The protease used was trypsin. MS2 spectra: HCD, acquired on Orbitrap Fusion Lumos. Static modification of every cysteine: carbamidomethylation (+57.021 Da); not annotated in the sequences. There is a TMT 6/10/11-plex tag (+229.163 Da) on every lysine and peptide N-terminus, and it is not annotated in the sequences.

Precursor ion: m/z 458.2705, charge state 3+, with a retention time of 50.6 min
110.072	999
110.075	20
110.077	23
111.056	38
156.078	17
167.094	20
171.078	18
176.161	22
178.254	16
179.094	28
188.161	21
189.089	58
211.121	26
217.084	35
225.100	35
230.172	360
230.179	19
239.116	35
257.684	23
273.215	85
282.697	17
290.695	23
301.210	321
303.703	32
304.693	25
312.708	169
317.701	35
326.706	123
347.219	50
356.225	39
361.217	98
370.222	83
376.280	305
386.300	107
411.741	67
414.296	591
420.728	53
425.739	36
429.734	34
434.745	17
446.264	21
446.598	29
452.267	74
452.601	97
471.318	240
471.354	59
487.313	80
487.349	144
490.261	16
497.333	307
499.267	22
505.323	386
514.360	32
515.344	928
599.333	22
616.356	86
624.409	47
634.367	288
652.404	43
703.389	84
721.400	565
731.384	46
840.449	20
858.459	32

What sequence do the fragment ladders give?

The precursor at m/z 458.2705, charge 3+, has a neutral mass of 1371.790 Da.

The y series is read from the C-terminus and starts from water plus a proton (19.018):
y1 376.280: +357.262 = K(+229.16)
y2 505.323: +129.043 = E
y3 634.367: +129.044 = E
y4 721.400: +87.033 = S
y5 858.459: +137.059 = H
From: last y ion; to: whole peptide (MH+); difference: 514.34 = an open gap

b ladder from the N-terminus, baseline proton = 1.007:
b1 301.210: +300.203 = A with the terminal +229.16
b2 414.296: +113.086 = L/I
b3 515.344: +101.048 = T
b4 652.404: +137.060 = H

The peptide in the match is ALTHSEEK, at 1371.776 Da by calculation. The mass differences alone cannot distinguish L from I.

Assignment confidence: 99%
What each peak is: {"376.280": "y1", "505.323": "y2", "634.367": "y3", "721.400": "y4", "858.459": "y5", "429.734": "y5^2", "301.210": "b1", "414.296": "b2", "515.344": "b3", "652.404": "b4", "326.706": "b4^2", "370.222": "b5^2", "434.745": "b6^2", "499.267": "b7^2", "487.313": "y2-H2O", "616.356": "y3-H2O", "703.389": "y4-H2O", "840.449": "y5-H2O", "420.728": "y5-H2O^2", "497.333": "b3-H2O", "317.701": "b4-H2O^2", "361.217": "b5-H2O^2", "425.739": "b6-H2O^2", "490.261": "b7-H2O^2", "273.215": "a1", "386.300": "a2", "487.349": "a3", "624.409": "a4", "452.267": "p-H2O^3", "189.089": "int. SE-CO", "211.121": "int. TH-CO", "217.084": "int. SE", "225.100": "int. HS", "239.116": "int. TH", "110.072": "H immonium", "230.172": "whole tag", "452.601": "p-H2O^3 isotope"}